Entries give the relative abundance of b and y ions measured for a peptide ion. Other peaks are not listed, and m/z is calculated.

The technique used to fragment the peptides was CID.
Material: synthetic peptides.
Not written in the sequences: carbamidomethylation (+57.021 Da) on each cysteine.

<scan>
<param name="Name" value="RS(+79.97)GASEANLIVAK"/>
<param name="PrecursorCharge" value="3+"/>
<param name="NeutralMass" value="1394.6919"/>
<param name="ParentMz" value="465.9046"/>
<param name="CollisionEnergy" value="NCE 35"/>
<masses>147.113 159.113 218.150 226.586 270.102 272.197 317.218 329.218 334.624 364.737 370.142 381.128 427.164 429.258 430.302 452.165 472.774 483.706 508.293 536.803 539.197 540.248 543.386 589.782 620.303 625.300 657.429 668.240 728.466 739.277 853.320 857.509 966.404</masses>
<heights>12 1 16 5 4 9 52 34 18 39 75 7 65 11 100 31 3 87 3 2 7 54 40 51 6 30 80 39 22 8 9 2 2</heights>
<label>"y1" "y3^2" "y2" "b4^2" "b5^2" "y5^2" "y3" "y6^2" "b6^2" "y7^2" "b7^2" "b3" "b8^2" "y8^2" "y4" "b4" "y9^2" "b9^2" "y10^2" "y11^2" "b5" "b10^2" "y5" "b11^2" "y12^2" "b12^2" "y6" "b6" "y7" "b7" "b8" "y8" "b9"</label>
</scan>

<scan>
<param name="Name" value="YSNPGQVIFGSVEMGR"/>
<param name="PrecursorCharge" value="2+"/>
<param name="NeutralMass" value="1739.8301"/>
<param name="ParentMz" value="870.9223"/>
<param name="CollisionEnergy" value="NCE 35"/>
<masses>363.181 365.146 492.223 591.292 611.816 647.278 678.324 688.853 735.345 746.347 789.391 859.431 882.414 995.498 1006.499 1063.521 1094.566 1150.553 1222.625 1249.621 1279.646 1376.699 1378.664 1509.704</masses>
<heights>6 2 11 7 2 7 12 100 40 55 3 14 53 56 12 4 28 2 6 3 5 30 6 3</heights>
<label>"y3" "b3" "y4" "y5" "y11^2" "b6" "y6" "y13^2" "y7" "b7" "y15^2" "b8" "y8" "y9" "b9" "b10" "y10" "b11" "y11" "b12" "y12" "y13" "b13" "b14"</label>
</scan>

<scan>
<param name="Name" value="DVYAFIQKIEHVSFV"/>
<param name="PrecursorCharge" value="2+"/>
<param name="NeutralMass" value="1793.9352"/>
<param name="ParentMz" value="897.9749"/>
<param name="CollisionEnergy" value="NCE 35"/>
<masses>265.155 352.187 378.166 449.203 451.255 479.771 483.258 539.800 543.801 588.314 596.271 600.343 604.322 672.851 673.877 709.356 717.357 722.385 765.901 790.927 830.441 837.414 839.435 840.461 958.536 965.509 1078.593 1086.594 1199.678 1207.636 1344.695 1346.747 1417.784 1443.763 1530.795 1580.847</masses>
<heights>2 1 23 31 5 3 1 2 1 28 45 4 2 100 11 69 19 56 78 29 82 13 93 35 26 6 32 29 31 58 18 20 10 10 7 3</heights>
<label>"y2" "y3" "b3" "b4" "y4" "y8^2" "b8^2" "b9^2" "y9^2" "y5" "b5" "y10^2" "b10^2" "b11^2" "y11^2" "b6" "y6" "b12^2" "b13^2" "y13^2" "y7" "b7" "b14^2" "y14^2" "y8" "b8" "b9" "y9" "y10" "b10" "b11" "y11" "y12" "b12" "b13" "y13"</label>
</scan>

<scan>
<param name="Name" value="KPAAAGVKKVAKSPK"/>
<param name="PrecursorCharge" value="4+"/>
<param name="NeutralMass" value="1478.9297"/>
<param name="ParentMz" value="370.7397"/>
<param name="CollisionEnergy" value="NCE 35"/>
<masses>331.198 362.229 379.250 412.931 418.935 439.266 443.298 445.282 451.286 511.329 521.343 556.861 592.380 618.893 627.898 629.398</masses>
<heights>1 24 1 1 2 2 2 32 100 3 1 1 5 1 3 2</heights>
<label>"y3" "b8^2" "y7^2" "b13^3" "y13^3" "b5" "y8^2" "b14^3" "y14^3" "b11^2" "y10^2" "y11^2" "y12^2" "b13^2" "y13^2" "y6"</label>
</scan>

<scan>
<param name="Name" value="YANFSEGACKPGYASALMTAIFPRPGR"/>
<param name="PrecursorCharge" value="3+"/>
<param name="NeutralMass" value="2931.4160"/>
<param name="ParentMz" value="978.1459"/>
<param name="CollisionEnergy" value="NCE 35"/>
<masses>291.677 329.193 349.151 365.211 421.753 496.219 564.743 573.316 582.347 583.251 629.858 665.377 708.893 712.294 723.311 729.415 744.411 758.830 769.315 802.346 825.943 840.352 842.500 854.454 894.406 902.980 913.537 959.927 967.027 1000.383 1045.969 1047.043 1082.561 1102.511 1111.072 1128.478 1145.625 1175.593 1219.109 1224.572 1225.531 1292.644 1302.622 1329.746 1349.665 1379.659 1385.184 1445.615</masses>
<heights>1 1 2 2 1 4 2 5 5 2 2 2 5 3 2 6 2 1 4 1 5 5 15 5 12 100 5 23 19 2 4 39 17 8 81 6 6 34 70 1 1 15 10 2 8 5 1 1</heights>
<label>"y5^2" "y3" "b3" "y6^2" "y7^2" "b4" "b10^2" "y10^2" "y5" "b5" "y11^2" "y12^2" "y13^2" "b6" "b13^2" "y6" "y14^2" "b14^2" "b7" "b15^2" "y15^2" "b8" "y7" "y16^2" "b17^2" "y17^2" "y8" "b18^2" "y18^2" "b9" "b20^2" "y19^2" "y20^2" "b21^2" "y21^2" "b10" "y10" "y22^2" "y23^2" "b23^2" "b11" "y24^2" "b24^2" "y12" "y25^2" "b26^2" "y26^2" "b13"</label>
</scan>

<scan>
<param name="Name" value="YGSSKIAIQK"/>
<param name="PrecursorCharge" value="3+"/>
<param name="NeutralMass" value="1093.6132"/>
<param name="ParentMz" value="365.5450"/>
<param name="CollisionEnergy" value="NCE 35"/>
<masses>147.113 194.631 221.092 230.150 262.129 275.171 286.692 308.124 318.671 350.739 354.190 388.255 394.255 395.156 437.771 459.293 466.282 474.761 523.251 572.377</masses>
<heights>7 2 10 3 2 2 10 1 1 2 17 13 4 1 32 19 100 1 5 4</heights>
<label>"y1" "y3^2" "b2" "y4^2" "b5^2" "y2" "y5^2" "b3" "b6^2" "y6^2" "b7^2" "y3" "y7^2" "b4" "y8^2" "y4" "y9^2" "b9^2" "b5" "y5"</label>
</scan>